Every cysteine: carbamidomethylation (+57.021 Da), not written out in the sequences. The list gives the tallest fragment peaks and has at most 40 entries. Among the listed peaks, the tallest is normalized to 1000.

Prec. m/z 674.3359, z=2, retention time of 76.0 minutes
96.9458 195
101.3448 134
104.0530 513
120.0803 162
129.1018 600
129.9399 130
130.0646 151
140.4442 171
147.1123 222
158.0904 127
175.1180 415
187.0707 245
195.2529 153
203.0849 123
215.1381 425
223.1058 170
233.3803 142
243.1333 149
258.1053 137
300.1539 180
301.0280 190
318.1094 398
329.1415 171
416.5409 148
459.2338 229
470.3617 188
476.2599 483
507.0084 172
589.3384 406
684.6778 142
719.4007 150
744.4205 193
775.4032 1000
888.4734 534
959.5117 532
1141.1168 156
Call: GEMAALGEIPFGR
Confidence: very strong, 99%
Modifications: none
Backbone bonds with an ion: 7 of 12
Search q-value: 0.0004
Taxon: Nitrospira moscoviensis
Measured neutral mass: 1346.657 Da
Residues whose order the peaks leave open: G1-E2, A5-L6, G7-E8, P10-G12
Ions assigned:
96.9458 195 ?
101.3448 134 ?
104.0530 513 immonium M
120.0803 162 immonium F
129.1018 600 ?
129.9399 130 ?
130.0646 151 ?
140.4442 171 ?
147.1123 222 ?
158.0904 127 y1-NH3
175.1180 415 y1
187.0707 245 b2
195.2529 153 ?
203.0849 123 int. MA
215.1381 425 int. EI-CO
223.1058 170 ?
233.3803 142 ?
243.1333 149 int. EI
258.1053 137 ?
300.1539 180 int. LGE
301.0280 190 ?
318.1094 398 b3
329.1415 171 ?
416.5409 148 ?
459.2338 229 y4-NH3
470.3617 188 ?
476.2599 483 y4
507.0084 172 ?
589.3384 406 y5
684.6778 142 ?
719.4007 150 ?
744.4205 193 ?
775.4032 1000 y7
888.4734 534 ?
959.5117 532 y9
1141.1168 156 ?

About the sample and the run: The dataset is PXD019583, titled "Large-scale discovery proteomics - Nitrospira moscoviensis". Sample organism: Nitrospira moscoviensis. Sample conditions: run type: fraction series; strain: M-1; genome: NZ_CP011801.1; material: cells; medium: NOB mineral salts medium with nitrite; setting: membrane bioreactor, steady state; extract: soluble protein fraction, high pH reversed-phase fractionated; fraction: high pH fraction 5. Digestion enzyme: trypsin. Data were collected on Q Exactive.